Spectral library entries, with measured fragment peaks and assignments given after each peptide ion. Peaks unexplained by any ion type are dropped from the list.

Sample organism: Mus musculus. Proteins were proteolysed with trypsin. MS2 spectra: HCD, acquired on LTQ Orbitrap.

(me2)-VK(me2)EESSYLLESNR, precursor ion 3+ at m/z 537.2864
[
136.076=63 <imm. Y>
158.091=8 <y1-NH3>
175.119=34 <y1>
215.138=5 <internal-LE-CO>
243.132=4 <internal-LE>
272.133=6 <y2-NH3>
289.161=5 <y2>
349.691=8 <b6-H2O 2+>
358.695=5 <b6 2+>
359.167=5 <y3-NH3>
376.194=39 <y3>
487.223=12 <y4-H2O>
488.214=8 <y4-NH3>
505.236=79 <y4>
542.320=11 <b4>
601.300=6 <y5-NH3>
611.342=6 <b5-H2O>
618.321=100 <y5>
629.350=8 <b5>
688.386=11 <a6>
698.371=47 <b6-H2O>
716.383=41 <b6>
731.407=28 <y6>
851.452=21 <a7>
861.436=32 <b7-H2O>
879.447=38 <b7>
894.471=5 <y7>
992.539=16 <b8>
]
Match confidence: strong, 90%

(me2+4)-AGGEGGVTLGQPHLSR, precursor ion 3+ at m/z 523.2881
[
161.122=3 <b2>
169.061=2 <internal-GE-H2O>
171.113=2 <internal-LG>
175.119=9 <y1>
186.087=3 <internal-GQ>
187.071=3 <internal-GE>
187.144=9 <internal-TL-CO>
207.124=4 <internal-PH-CO>
215.139=5 <internal-TL>
218.144=3 <b3>
235.119=20 <internal-PH>
244.093=4 <internal-GGE>
251.151=3 <internal-HL>
256.651=12 <y4 2+>
262.151=12 <y2>
301.114=2 <internal-GGEG>
305.177=16 <y5 2+>
315.167=3 <internal-GGVT>
319.192=2 <a4>
347.187=10 <b4>
348.202=4 <internal-PHL>
360.201=3 <y6-H2O 2+>
360.695=4 <y6-NH3 2+>
375.235=17 <y3>
404.208=9 <b5>
461.229=55 <b6>
495.270=3 <y4-NH3>
512.295=17 <y4>
532.303=14 <a7>
560.298=35 <b7>
591.337=3 <y5-H2O>
592.322=11 <y5-NH3>
609.347=100 <y5>
643.335=36 <b8-H2O>
661.346=25 <b8>
719.398=3 <y6-H2O>
720.381=5 <y6-NH3>
737.404=7 <y6>
756.419=3 <b9-H2O>
777.401=13 <y7-NH3>
794.427=62 <y7>
831.451=3 <b10>
890.482=4 <y8-NH3>
907.512=22 <y8>
991.539=4 <y9-NH3>
1008.559=28 <y9>
1107.626=3 <y10>
1164.649=3 <y11>
1221.665=4 <y12>
]
Match confidence: strong, 90%

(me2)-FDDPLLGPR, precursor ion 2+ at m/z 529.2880
[
120.080=2 <imm. F>
148.112=100 <a1>
158.092=2 <y1-NH3>
175.119=8 <y1>
183.148=2 <internal-PL-CO>
211.142=2 <internal-PL>
255.144=3 <y2-NH3>
272.171=5 <y2>
291.132=2 <b2>
312.167=5 <y3-NH3>
328.112=1 <internal-DDP>
329.191=2 <y3>
406.159=3 <b3>
425.251=2 <y4-NH3>
478.305=2 <internal-PLLGP>
635.388=2 <y6-NH3>
652.415=79 <y6>
767.440=8 <y7>
882.470=34 <y8>
]
Match confidence: strong, 90%

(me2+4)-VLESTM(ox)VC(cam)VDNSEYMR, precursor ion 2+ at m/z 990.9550
[
158.092=6 <y1-NH3>
175.119=36 <y1>
202.081=4 <internal-NS>
217.220=6 <a2>
232.112=3 <internal-VC(cam)-CO>
245.215=11 <b2>
260.105=7 <internal-VC(cam)>
289.132=7 <y2-NH3>
306.158=8 <y2>
331.127=4 <internal-NSE>
374.259=16 <b3>
375.133=5 <internal-C(cam)VD>
443.279=4 <b4-H2O>
452.197=9 <y3-NH3>
461.291=6 <b4>
469.223=21 <y3>
544.332=10 <b5-H2O>
562.336=4 <b5>
598.265=5 <y4>
685.296=8 <y5>
691.358=6 <b6-H2O>
709.377=4 <b6>
781.333=5 <y6-H2O>
782.317=18 <y6-NH3>
799.340=100 <y6>
897.339=6 <y7-NH3>
914.364=14 <y7>
1013.437=12 <y8>
1156.439=6 <y9-NH3>
1173.468=27 <y9>
1272.537=17 <y10>
1456.628=7 <y12-CH4SO>
]
Match confidence: strong, 90%

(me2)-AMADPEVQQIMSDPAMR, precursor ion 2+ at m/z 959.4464
[
141.101=4 <internal-PA-CO>
169.098=9 <internal-PA>
175.119=17 <y1>
185.092=4 <internal-DP-CO>
203.121=11 <a2>
213.086=3 <internal-DP>
227.102=9 <internal-PE>
228.134=3 <internal-VQ>
231.116=8 <b2>
300.137=3 <internal-PAM>
302.153=6 <b3>
326.170=3 <internal-PEV>
417.180=26 <b4>
454.230=3 <internal-PEVQ>
456.235=3 <y4-H2O>
457.222=7 <y4-NH3>
474.250=100 <y4>
582.286=3 <internal-PEVQQ>
643.283=7 <b6>
807.351=4 <y7>
1048.502=4 <y9>
1176.548=6 <y10>
1275.625=6 <y11>
1501.716=22 <y13>
1818.809=3 <y16>
]
Match confidence: strong, 90%

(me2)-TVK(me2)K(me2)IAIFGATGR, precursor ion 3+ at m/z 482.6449
[
120.081=29 <imm. F>
158.092=13 <y1-NH3>
175.119=44 <y1>
215.113=7 <y2-NH3>
316.161=7 <y3-NH3>
333.188=14 <y3>
341.254=65 <internal-K(me2)IA>
363.268=6 <b6 2+>
404.226=17 <y4>
439.619=6 <y12 3+>
444.218=6 <y5-NH3>
461.247=100 <y5>
497.384=9 <internal-K(me2)K(me2)IA>
531.325=8 <y10 2+>
591.289=7 <y6-NH3>
608.315=94 <y6>
609.393=14 <y11 2+>
658.928=61 <y12 2+>
721.403=18 <y7>
725.529=7 <b6>
792.432=18 <y8>
905.524=17 <y9>
1061.648=14 <y10>
]
Match confidence: strong, 90%